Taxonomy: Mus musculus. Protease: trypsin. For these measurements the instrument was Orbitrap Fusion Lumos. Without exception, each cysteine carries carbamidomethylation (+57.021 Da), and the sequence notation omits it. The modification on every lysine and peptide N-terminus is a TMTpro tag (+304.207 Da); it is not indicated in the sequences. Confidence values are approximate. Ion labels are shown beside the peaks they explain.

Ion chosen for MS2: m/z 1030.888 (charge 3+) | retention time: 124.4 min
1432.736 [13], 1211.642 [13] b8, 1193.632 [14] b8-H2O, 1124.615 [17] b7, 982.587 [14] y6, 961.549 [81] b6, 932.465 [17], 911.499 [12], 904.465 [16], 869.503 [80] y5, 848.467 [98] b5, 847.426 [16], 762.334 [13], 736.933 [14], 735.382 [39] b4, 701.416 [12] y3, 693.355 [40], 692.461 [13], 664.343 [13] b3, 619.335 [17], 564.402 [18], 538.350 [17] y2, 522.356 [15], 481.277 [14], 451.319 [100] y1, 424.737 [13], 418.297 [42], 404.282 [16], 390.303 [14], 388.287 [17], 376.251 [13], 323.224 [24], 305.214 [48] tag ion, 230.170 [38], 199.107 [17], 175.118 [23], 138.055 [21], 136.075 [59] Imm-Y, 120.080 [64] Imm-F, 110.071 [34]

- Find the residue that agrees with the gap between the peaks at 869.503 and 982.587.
  It works out to 113.084, which fits leucine or isoleucine (L/I) (residue mass 113.084).

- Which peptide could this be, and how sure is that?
  * TEEAIIYSYGFSTIASAIPAYSK | almost certain

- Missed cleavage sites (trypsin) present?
  None.

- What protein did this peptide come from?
  Serine palmitoyltransferase 1 (Sptlc1, O35704), residues 158 to 180.

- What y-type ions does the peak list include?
  y1, y2, y3, y5 and y6.